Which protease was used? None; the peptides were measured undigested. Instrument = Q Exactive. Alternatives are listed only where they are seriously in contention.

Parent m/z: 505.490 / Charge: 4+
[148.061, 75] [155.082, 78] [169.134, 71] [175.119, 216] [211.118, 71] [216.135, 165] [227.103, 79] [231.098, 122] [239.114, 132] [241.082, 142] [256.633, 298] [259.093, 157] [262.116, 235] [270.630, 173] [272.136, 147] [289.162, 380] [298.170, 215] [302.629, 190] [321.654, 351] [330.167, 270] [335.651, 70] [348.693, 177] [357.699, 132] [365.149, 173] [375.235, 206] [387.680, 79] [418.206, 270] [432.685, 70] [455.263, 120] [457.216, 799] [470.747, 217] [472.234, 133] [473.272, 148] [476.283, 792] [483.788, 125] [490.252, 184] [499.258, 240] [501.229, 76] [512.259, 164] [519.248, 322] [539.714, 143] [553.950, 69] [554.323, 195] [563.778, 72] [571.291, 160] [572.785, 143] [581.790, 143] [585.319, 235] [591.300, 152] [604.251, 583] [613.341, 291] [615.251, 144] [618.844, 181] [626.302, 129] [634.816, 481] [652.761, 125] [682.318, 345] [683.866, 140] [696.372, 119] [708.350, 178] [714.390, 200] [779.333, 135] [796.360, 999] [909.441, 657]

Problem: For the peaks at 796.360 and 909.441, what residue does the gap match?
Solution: Observed difference: 113.081. Matching residue: leucine or isoleucine (L/I). Residue mass: 113.084.

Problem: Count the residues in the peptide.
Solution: It contains 17 residues.

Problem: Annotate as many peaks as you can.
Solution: 175.119 (y1 +R), 289.162 (y2 +N), 418.206 (y3 +E), 519.248 (y4 +T), 682.318 (y5 +Y), 796.360 (y6 +N), 909.441 (y7 +I), 591.300 (y10 2+ +GSK), 634.816 (y11 2+ +S), 708.350 (y12 2+ +F), 457.216 (b4), 604.251 (b5 +M[+15.9949]), 302.629 (b5 2+), 272.136 (y2-NH3), 779.333 (y6-NH3), 626.302 (y11-NH3 2+), 211.118 (b2-NH3), 501.229 (prec-NH3 4+), 216.135 (internal SK), 231.098 (internal TE)

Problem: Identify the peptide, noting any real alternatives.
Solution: ARDNM[+15.9949]FSGSKINYTENR
Reliability: firm
Also possible: none

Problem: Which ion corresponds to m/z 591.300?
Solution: Peak m/z 591.300 -> y10 2+: the last 10 residues (GSKINYTENR), charge 2+.

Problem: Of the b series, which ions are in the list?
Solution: b4 and b5.

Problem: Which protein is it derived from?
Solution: Glucose-6-phosphate isomerase (Gpi, P06745, Mus musculus), residues 80 to 96.